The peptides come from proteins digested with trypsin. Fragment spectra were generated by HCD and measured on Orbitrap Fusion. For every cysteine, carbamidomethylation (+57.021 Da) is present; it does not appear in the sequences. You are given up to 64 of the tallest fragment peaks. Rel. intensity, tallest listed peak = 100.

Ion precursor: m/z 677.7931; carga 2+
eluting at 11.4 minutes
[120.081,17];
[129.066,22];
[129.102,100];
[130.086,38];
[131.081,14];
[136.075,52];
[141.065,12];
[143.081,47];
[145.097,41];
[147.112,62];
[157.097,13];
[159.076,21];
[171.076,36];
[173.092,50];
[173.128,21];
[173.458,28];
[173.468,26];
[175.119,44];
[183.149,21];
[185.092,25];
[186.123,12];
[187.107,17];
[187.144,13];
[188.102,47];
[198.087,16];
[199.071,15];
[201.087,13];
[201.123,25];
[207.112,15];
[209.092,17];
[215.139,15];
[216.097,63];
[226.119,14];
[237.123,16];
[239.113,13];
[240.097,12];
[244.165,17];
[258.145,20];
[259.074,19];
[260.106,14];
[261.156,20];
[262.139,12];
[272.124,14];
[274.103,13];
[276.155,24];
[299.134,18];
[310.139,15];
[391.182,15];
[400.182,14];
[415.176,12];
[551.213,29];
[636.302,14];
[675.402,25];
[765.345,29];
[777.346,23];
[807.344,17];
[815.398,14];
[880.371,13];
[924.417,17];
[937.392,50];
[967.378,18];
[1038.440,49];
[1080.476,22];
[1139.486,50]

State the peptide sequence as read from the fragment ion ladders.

Given a precursor m/z of 677.7931 and a charge of 2+, the neutral mass equals 1353.572 Da.

Take water plus a proton (19.018) as the start and read the y series from the C-terminus:
y1 147.112: +128.094 = K
y2 276.155: +129.043 = E
y3 391.182: +115.027 = D
y4 551.213: +160.031 = C(+57.02)
y6 765.345: +214.132 = a gap that could be L/I + T
y7 880.371: +115.026 = D
y8 937.392: +57.021 = G
y9 1038.440: +101.048 = T
y10 1139.486: +101.046 = T
Last y ion to whole peptide (MH+): 215.09 = a gap that could be N + T, or Q + S

Together the steps give (215.09 Da)TTGD(214.132 Da)CDEK, with each open stretch written as its mass.

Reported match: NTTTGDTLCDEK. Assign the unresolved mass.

Gap 215.09 -> NT (215.091)
Gap 214.132 -> TL (214.132)
Its calculated mass is 1353.572 Da, and the precursor gives 1353.572.

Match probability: 0.99
Identified fragments: y1 at 147.112, y2 at 276.155, y3 at 391.182, y4 at 551.213, y6 at 765.345, y7 at 880.371, y8 at 937.392, y9 at 1038.440, y10 at 1139.486, b2 at 216.097, y1-H2O at 129.102, y1-NH3 at 130.086, y2-H2O at 258.145, b2-H2O at 198.087, b2-NH3 at 199.071, b3-H2O at 299.134, b4-H2O at 400.182, a2 at 188.102, int(TGD) at 274.103